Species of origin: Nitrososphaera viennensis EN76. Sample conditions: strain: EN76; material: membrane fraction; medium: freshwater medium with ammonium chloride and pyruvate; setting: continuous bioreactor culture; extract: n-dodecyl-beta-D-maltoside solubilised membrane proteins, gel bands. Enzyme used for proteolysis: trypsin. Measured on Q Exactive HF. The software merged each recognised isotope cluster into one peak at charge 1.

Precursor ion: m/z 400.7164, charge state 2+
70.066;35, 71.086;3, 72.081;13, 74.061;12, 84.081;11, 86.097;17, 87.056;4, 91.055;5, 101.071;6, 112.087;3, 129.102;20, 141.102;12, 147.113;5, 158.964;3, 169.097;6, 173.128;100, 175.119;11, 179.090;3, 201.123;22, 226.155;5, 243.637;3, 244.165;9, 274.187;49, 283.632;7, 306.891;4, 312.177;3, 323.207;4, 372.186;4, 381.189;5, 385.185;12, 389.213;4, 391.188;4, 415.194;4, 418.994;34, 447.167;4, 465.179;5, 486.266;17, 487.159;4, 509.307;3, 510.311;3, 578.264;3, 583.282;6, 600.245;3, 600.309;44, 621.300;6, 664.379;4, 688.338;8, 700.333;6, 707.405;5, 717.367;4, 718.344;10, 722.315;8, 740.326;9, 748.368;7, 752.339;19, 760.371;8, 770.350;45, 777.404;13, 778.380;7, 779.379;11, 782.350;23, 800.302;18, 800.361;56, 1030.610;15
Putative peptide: TVNPDVR [99%]
Chemical formula: C33H57N11O12
Theoretical neutral mass: 799.4188 Da
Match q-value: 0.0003
Source protein: Bmp family protein (NVIE_007390, A0A060HE73)
Position in protein: 196-202
Observed mass: 799.418 Da
Stretches of unproven order: T1-V2
Peak identities:
m/z 175.119: y_1
m/z 274.187: y_2
m/z 389.213: y_3
m/z 486.266: y_4
m/z 243.637: y_4^2+
m/z 600.309: y_5
m/z 201.123: b_2
m/z 372.186: y_3-17
m/z 583.282: y_5-17
m/z 74.061: a_1
m/z 173.128: a_2
m/z 70.066: imm(P)
m/z 72.081: imm(V)
m/z 87.056: imm(N)
m/z 112.087: imm(R-17)